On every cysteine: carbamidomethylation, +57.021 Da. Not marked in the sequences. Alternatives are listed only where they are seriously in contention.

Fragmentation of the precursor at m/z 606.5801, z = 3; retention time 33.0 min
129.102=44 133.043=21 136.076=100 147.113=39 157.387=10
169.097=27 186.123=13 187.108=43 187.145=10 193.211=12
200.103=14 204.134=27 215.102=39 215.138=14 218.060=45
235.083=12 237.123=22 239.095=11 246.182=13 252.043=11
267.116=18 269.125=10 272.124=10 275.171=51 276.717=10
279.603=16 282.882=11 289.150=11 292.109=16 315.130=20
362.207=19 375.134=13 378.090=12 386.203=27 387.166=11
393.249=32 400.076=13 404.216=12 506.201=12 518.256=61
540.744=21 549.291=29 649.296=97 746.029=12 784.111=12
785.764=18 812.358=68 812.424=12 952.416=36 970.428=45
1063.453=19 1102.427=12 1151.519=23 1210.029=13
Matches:
  VDGCGCAQGTYMNEAGK 99%
Mods: only the fixed ones | Molecular formula: C71H112N22O28S3 | Theoretical neutral mass: 1816.7179 Da | Precursor error: +0.3 ppm | Intensity explained: 66% | Protein's organism: Sparus aurata | Observed mass: 1816.718 Da | Residues whose order the peaks leave open: V1-D2, C4-Q8, G9-T10
Fragment ions: y1 +K at 147.113; y2 +G at 204.134; y3 +A at 275.171; y4 +E at 404.216; y5 +N at 518.256; y6 +M at 649.296; y7 +Y at 812.358; y9 +GT at 970.428; b2 +VD at 215.102; b3 +G at 272.124; y1-H2O at 129.102; y2-H2O at 186.123; y4-H2O at 386.203; y9-H2O at 952.416; y10-H2O++ at 540.744; y11-H2O at 1151.519; a2 at 187.108; internal-AQ at 200.103; internal-GC at 218.060; internal-NEA at 315.130; internal-MNE at 375.134; internal-CGC at 378.090; immonium C(cam) at 133.043; immonium Y at 136.076

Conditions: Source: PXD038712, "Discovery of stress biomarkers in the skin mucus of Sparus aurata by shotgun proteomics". Origin (species): Sparus aurata. The proteins had been digested by trypsin. Acquisition was done on Q Exactive.